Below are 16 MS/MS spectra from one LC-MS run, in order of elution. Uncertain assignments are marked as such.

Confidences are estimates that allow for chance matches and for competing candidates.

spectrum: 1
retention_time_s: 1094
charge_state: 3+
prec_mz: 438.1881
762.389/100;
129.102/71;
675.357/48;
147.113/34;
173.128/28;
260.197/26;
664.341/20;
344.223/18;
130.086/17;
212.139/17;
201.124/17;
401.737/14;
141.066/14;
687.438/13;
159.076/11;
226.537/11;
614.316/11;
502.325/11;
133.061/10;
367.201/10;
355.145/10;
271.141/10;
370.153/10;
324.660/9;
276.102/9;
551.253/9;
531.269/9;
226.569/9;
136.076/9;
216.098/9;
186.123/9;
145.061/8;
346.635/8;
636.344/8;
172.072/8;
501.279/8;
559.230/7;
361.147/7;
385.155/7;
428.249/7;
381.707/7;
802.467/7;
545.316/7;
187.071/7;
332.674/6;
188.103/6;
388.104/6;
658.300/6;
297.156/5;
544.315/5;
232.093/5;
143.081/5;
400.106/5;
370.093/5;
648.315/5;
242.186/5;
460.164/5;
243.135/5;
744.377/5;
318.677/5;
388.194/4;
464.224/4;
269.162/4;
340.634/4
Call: not identified

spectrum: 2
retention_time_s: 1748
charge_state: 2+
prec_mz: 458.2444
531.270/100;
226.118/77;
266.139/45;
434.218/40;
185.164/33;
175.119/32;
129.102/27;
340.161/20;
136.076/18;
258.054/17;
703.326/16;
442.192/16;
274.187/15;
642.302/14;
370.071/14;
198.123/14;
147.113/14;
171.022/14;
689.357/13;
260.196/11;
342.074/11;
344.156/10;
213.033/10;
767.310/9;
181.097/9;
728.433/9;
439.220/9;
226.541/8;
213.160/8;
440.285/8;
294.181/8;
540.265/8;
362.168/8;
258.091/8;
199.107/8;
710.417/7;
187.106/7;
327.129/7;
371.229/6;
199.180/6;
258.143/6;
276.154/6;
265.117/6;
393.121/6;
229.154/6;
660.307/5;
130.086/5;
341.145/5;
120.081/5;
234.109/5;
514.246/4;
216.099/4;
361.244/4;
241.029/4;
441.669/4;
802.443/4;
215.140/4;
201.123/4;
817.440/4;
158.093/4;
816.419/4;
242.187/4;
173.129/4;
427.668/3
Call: VIYTYEK (95%)
Formula: C44H66N8O13; Calculated mass: 914.4749 Da; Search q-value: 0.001; Source protein: NADH-quinone oxidoreductase subunit NuoB (CBS1_07690, A0ABX5QUS0); Protein's organism: Fervidobacterium changbaicum; Order not shown by the fragments: none
Identified fragments:
129.102	y1-H2O+
130.086	y1-NH3+
136.076	immonium Y
147.113	y1+
185.164	a2+
213.160	b2+
258.143	y2-H2O+
276.154	y2+
439.220	y3+
540.265	y4+
703.326	y5+
816.419	y6+

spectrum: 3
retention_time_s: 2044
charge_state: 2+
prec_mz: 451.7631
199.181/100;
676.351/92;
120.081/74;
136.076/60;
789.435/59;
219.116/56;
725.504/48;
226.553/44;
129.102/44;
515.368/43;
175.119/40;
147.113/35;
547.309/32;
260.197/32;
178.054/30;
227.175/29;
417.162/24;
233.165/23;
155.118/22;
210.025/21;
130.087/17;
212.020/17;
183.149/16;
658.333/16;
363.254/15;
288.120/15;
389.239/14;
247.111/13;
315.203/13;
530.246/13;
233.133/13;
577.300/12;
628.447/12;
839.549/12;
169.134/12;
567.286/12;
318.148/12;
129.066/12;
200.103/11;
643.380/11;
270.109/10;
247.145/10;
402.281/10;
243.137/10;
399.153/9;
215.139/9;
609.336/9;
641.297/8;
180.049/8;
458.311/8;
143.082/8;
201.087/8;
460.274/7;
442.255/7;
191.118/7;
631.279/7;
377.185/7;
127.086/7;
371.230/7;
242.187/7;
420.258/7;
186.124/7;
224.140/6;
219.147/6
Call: ILESAEIK (99%)
Formula: C40H71N9O14; Calculated mass: 901.5120 Da; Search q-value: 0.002; Source protein: SLH domain-containing protein (CBS1_02230, A0ABX5QR12); Protein's organism: Fervidobacterium changbaicum; Order not shown by the fragments: none
Identified fragments:
129.102	y1-H2O+
130.087	y1-NH3+
147.113	y1+
199.181	a2+
227.175	b2+
242.187	y2-H2O+
260.197	y2+
270.109	int(ESA-H2O)
288.120	int(ESA)
371.230	y3-H2O+
389.239	y3+
417.162	int(ESAE)
460.274	y4+
547.309	y5+
676.351	y6+
789.435	y7+
Apparently also in the isolation window: M(+15.99)VAAGANPILVKR, 3+, precursor 452.60. Ions: y1+ 175.119, b2+ 247.111, b3+ 318.148, y3+ 402.281, y4+ 515.368, y5+ 628.447, y6+ 725.504, y7+ 839.549

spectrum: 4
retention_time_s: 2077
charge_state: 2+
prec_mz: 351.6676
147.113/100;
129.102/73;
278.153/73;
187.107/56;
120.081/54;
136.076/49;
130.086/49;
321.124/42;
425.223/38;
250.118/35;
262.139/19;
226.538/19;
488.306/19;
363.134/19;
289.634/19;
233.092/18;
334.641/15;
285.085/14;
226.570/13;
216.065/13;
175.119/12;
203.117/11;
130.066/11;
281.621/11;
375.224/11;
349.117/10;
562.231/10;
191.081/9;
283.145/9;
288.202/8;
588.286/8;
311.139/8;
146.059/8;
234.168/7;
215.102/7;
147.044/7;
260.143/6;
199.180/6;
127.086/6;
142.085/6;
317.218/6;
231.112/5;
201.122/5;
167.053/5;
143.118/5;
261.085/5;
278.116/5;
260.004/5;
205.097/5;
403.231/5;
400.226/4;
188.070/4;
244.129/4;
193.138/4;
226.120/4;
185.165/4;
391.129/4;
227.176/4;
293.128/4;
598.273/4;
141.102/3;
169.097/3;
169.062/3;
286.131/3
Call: no peptide assigned

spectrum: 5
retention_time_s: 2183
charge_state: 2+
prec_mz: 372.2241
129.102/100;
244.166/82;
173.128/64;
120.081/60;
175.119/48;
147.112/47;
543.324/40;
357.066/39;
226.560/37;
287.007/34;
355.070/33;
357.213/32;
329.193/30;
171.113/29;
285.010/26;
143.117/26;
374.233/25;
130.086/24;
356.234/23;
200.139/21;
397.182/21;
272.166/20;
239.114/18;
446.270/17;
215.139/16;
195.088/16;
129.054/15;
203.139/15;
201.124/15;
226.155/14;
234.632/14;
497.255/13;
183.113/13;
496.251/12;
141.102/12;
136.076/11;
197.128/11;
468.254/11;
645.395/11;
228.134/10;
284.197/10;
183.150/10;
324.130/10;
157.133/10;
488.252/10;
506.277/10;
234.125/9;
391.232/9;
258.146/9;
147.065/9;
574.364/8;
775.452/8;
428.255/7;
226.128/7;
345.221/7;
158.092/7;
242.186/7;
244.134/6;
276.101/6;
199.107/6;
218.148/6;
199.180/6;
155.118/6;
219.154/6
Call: SLPTIGR (35%)
Identified fragments:
158.092	y1-NH3+
173.128	a2+
175.119	y1+
183.113	b2-H2O+
201.124	b2+
272.166	y5++
345.221	y3+
428.255	y4-H2O+
446.270	y4+
543.324	y5+

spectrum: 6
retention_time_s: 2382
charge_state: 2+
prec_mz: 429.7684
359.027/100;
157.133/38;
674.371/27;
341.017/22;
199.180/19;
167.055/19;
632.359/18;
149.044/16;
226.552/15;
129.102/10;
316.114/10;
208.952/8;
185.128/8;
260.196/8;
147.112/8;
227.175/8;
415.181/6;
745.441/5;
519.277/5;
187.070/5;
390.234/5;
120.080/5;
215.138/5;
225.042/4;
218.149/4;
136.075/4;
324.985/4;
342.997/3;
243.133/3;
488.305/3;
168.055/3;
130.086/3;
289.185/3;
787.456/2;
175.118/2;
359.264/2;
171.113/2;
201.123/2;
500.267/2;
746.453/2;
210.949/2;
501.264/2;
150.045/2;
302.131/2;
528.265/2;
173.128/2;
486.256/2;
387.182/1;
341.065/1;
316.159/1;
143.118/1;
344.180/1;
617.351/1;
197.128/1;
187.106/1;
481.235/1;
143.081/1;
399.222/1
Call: LLIETAAK (99%)
Formula: C39H71N9O12; Calculated mass: 857.5222 Da; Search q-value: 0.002; Source protein: Crp/Fnr family transcriptional regulator (CBS1_05655, A0ABX5QRZ8); Protein's organism: Fervidobacterium changbaicum; Order not shown by the fragments: none
Identified fragments:
129.102	y1-H2O+
130.086	y1-NH3+
147.112	y1+
187.106	y4-NH3++
199.180	a2+
201.123	y2-NH3+
218.149	y2+
227.175	b2+
289.185	y3+
390.234	y4+
501.264	y5-H2O+
519.277	y5+
632.359	y6+
745.441	y7+

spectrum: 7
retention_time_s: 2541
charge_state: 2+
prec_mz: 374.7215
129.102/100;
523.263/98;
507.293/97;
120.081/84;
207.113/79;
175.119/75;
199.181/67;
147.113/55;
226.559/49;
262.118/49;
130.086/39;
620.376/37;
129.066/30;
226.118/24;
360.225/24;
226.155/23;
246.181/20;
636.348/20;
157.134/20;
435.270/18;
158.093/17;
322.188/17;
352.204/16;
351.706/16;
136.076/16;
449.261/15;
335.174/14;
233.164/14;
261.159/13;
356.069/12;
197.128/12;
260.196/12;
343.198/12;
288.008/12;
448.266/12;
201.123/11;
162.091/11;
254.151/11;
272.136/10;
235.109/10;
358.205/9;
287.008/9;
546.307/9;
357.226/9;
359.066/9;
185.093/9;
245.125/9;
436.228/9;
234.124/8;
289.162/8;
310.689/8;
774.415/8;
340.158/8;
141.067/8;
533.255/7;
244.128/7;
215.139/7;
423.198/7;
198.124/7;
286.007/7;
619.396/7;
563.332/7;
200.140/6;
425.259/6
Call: no reliable match

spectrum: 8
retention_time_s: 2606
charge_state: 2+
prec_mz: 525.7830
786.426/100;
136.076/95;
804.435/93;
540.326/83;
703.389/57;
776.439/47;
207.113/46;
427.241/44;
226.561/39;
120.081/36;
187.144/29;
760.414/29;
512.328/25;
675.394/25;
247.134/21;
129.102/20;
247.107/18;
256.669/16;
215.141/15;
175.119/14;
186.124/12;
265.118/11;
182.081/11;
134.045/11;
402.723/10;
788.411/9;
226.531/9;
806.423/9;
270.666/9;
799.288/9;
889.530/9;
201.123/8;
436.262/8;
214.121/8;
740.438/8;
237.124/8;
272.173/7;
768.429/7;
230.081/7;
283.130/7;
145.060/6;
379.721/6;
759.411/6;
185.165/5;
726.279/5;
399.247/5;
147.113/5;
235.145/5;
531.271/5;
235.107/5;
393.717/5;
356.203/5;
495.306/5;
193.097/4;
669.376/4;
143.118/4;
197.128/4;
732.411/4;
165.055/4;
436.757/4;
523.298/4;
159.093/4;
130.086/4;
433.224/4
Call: no peptide assigned

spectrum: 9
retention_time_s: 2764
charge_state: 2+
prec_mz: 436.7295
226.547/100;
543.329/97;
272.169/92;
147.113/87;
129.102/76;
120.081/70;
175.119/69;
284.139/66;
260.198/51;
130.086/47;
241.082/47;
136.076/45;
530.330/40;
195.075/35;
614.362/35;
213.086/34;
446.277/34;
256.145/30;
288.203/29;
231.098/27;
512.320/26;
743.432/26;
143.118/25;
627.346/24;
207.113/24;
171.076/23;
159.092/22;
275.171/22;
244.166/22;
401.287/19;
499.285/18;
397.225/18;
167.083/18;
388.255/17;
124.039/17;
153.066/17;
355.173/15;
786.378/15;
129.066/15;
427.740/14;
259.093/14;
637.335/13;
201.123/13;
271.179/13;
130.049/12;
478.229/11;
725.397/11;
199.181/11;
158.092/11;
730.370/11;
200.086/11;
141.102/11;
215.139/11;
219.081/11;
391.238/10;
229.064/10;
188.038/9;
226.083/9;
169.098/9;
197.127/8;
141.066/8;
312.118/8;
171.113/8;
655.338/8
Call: EEAPWIK (90%)
Formula: C41H61N9O12; Calculated mass: 871.4440 Da; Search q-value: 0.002; Source protein: DUF4382 domain-containing protein (CBS1_02025, A0ABX5QQ84); Protein's organism: Fervidobacterium changbaicum; Order not shown by the fragments: none
Identified fragments:
129.102	y1-H2O+
130.086	y1-NH3+
147.113	y1+
159.092	immonium W
231.098	a2+
241.082	b2-H2O+
259.093	b2+
260.198	y2+
272.169	y4++
312.118	b3-H2O+
397.225	int(PWI)
446.277	y3+
543.329	y4+
614.362	y5+
725.397	y6-H2O+

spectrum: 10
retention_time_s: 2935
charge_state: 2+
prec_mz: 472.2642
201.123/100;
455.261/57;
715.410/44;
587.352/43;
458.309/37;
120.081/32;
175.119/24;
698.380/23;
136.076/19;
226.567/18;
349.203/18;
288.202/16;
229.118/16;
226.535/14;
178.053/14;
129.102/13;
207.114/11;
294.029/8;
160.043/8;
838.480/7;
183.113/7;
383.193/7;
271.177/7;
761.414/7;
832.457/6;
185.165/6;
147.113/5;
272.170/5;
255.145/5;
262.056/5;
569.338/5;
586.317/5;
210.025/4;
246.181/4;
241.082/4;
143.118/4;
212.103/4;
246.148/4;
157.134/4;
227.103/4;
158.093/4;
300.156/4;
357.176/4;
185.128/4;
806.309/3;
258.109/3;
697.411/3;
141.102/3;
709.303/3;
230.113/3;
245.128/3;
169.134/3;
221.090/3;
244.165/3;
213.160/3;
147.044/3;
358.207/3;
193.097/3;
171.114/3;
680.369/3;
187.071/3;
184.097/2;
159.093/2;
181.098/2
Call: DLQEGIIR (75%)
Identified fragments:
143.118	int(GI-CO)
158.093	y1-NH3+
171.114	int(GI)
175.119	y1+
187.071	int(EG)
201.123	a2+
229.118	b2+
230.113	int(QE-CO)
258.109	int(QE)
271.177	y2-NH3+
288.202	y2+
300.156	int(EGI)
349.203	y6-H2O++
357.176	b3+
358.207	y6++
458.309	y4+
569.338	y5-H2O+
587.352	y5+
698.380	y6-NH3+
715.410	y6+

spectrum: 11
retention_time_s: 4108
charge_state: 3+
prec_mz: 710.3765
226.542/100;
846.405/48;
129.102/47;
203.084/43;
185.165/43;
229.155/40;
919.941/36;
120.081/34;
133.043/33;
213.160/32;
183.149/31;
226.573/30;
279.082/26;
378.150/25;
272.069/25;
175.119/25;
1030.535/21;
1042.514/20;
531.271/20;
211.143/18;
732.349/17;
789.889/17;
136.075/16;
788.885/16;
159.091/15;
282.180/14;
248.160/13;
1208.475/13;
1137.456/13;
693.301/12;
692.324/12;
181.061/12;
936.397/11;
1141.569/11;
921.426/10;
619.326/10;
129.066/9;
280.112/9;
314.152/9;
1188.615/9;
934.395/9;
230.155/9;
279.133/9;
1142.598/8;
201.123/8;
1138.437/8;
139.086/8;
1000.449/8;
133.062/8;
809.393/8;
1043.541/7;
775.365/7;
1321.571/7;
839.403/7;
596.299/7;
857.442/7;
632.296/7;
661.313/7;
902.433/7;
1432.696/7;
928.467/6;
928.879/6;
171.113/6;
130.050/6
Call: IVLSVWNEGTPIDKETAEK (65%)
Identified fragments:
129.102	y1-H2O+
159.091	immonium W
185.165	a2+
213.160	b2+
809.393	y14++
902.433	y16++
1030.535	y9+
1188.615	y11+

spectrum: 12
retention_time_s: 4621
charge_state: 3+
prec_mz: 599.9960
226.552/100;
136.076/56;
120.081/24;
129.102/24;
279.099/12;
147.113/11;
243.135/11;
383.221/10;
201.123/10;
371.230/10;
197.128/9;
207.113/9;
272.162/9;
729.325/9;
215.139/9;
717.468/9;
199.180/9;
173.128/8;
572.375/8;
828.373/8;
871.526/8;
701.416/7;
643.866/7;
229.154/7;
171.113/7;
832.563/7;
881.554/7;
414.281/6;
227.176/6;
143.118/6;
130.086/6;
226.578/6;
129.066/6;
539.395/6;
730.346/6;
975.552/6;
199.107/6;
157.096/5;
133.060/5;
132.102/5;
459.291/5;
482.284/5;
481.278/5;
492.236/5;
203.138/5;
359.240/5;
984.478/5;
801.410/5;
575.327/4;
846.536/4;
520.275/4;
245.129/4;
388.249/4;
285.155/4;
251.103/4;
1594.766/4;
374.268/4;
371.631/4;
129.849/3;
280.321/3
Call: VYVHDDVVGIELAGALK (99%)
Formula: C82H132N20O25; Calculated mass: 1796.9672 Da; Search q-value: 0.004; Source protein: Glycerol-3-phosphate dehydrogenase [NAD(P)+] (gpsA, A0ABX5QR69); Protein's organism: Fervidobacterium changbaicum; Order not shown by the fragments: V1-D6, G14-L16
Identified fragments:
129.102	y1-H2O+
130.086	y1-NH3+
136.076	immonium Y
147.113	y1+
245.129	b2-H2O+
371.230	y4-NH3+
388.249	y4+
459.291	y5+
572.375	y6+
701.416	y7+
729.325	b6+
828.373	b7+
871.526	y9+
984.478	b9+

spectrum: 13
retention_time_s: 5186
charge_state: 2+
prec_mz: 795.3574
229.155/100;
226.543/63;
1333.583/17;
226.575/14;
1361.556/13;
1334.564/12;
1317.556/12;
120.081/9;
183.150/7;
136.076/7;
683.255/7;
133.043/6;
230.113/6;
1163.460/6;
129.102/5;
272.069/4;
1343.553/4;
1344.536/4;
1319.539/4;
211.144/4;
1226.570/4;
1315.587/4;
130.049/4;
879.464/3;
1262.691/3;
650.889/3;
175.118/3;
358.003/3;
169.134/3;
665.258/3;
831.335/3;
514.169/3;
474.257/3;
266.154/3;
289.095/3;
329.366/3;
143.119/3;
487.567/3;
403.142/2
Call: unknown

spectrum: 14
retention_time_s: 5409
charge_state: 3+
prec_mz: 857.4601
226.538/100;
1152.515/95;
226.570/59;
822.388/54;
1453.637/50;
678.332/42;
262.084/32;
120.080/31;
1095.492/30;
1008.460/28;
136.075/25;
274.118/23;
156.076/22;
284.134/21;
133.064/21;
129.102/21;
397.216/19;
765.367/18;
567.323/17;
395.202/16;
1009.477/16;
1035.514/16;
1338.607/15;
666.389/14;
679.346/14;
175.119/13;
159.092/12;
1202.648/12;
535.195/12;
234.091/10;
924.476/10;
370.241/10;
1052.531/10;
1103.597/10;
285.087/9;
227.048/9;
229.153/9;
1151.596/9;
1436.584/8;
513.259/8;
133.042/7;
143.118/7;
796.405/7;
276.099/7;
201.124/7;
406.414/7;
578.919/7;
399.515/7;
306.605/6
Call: unidentified

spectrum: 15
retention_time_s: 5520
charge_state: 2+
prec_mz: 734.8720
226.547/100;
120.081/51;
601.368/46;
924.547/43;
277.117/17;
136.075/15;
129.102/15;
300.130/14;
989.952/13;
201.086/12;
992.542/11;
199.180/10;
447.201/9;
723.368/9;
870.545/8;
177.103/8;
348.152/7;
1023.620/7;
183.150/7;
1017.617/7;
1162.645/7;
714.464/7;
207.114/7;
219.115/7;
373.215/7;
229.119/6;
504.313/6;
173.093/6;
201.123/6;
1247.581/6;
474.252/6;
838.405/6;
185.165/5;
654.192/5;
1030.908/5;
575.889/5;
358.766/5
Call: EAFEYDIPPFIK (95%)
Formula: C72H101N13O20; Calculated mass: 1467.7286 Da; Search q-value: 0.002; Source protein: 2-C-methyl-D-erythritol 2,4-cyclodiphosphate synthase (ispF, A0AAE5XCH9); Protein's organism: Fervidobacterium changbaicum; Order not shown by the fragments: E1-A2, Y5-D6, P9-K12
Identified fragments:
120.081	immonium F
129.102	y1-H2O+
136.075	immonium Y
173.093	a2+
201.086	b2+
348.152	b3+
504.313	y4+
601.368	y5+
714.464	y6+
992.542	y8+

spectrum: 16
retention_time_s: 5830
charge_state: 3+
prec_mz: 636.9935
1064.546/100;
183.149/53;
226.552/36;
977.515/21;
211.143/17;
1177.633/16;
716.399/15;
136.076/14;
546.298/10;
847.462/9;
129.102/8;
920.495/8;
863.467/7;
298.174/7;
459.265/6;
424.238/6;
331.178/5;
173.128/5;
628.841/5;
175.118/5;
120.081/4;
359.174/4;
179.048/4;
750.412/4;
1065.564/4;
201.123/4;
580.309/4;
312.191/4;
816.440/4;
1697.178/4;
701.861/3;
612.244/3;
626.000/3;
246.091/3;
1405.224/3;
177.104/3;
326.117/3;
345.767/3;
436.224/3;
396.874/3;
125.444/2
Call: no reliable match

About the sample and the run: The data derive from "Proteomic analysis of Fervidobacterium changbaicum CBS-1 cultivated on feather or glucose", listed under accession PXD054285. organism=Fervidobacterium changbaicum. Digestion of the proteins employed trypsin. MS used: Orbitrap Exploris 480.